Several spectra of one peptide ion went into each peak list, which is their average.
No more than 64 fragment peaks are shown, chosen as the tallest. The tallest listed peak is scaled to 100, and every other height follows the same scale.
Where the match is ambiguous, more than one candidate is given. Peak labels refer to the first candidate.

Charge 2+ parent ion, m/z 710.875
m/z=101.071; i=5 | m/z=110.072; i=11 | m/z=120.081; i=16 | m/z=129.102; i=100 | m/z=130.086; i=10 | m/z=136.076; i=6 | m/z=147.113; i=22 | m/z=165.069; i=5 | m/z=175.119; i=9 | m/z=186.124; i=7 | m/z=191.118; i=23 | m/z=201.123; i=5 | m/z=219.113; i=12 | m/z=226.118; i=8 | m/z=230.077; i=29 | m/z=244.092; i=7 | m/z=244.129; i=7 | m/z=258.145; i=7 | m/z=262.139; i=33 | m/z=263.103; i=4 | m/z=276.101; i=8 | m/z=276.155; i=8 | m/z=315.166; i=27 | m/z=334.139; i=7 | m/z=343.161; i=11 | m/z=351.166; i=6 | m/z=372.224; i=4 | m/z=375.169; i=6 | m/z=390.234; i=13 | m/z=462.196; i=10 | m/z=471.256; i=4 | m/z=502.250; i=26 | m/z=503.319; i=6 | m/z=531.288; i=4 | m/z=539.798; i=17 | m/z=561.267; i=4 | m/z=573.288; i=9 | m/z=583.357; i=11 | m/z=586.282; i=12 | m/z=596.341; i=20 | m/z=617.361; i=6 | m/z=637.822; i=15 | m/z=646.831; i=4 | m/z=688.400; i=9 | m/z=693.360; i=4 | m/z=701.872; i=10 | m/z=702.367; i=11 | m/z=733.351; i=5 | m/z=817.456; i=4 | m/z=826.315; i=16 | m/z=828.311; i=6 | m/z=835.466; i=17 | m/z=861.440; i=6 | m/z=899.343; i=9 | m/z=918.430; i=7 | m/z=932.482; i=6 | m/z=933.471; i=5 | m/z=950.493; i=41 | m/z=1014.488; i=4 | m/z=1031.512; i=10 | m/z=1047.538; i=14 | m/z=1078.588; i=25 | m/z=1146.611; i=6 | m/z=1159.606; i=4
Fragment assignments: 120.081 (immonium F); 129.102 (y1-H2O); 130.086 (y1-NH3); 147.113 (y1); 191.118 (internal FA-CO); 219.113 (internal FA); 230.077 (b3); 244.129 (y2-H2O); 262.139 (y2); 263.103 (internal DF); 315.166 (a4); 334.139 (internal DFA); 343.161 (b4); 372.224 (y3-H2O); 390.234 (y3); 471.256 (b5); 503.319 (y4); 531.288 (y9-NH3++); 539.798 (y9++); 586.282 (b6); 596.341 (y10++); 617.361 (y5); 637.822 (b12++); 688.400 (y6); 701.872 (precursor-H2O++); 702.367 (precursor-NH3++); 733.351 (b7); 817.456 (y7-H2O); 835.466 (y7); 918.430 (b9); 932.482 (y8-H2O); 933.471 (y8-NH3); 950.493 (y8); 1014.488 (b10-NH3); 1031.512 (b10); 1078.588 (y9); 1159.606 (b11)
Top hit: GGDIKDFANLKDK
Match confidence: confident, 99%
Modifications: none; Elemental formula: C62H101N17O21; Monoisotopic mass: 1419.7358 Da; Bond coverage: 10 of 12; Protein match: Glutamate/aspartate import solute-binding protein (gltI, P37902); Position in protein: 142-154; Stretches of unproven order: G1-D3

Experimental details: Sample: Escherichia coli. The fragments were produced by HCD.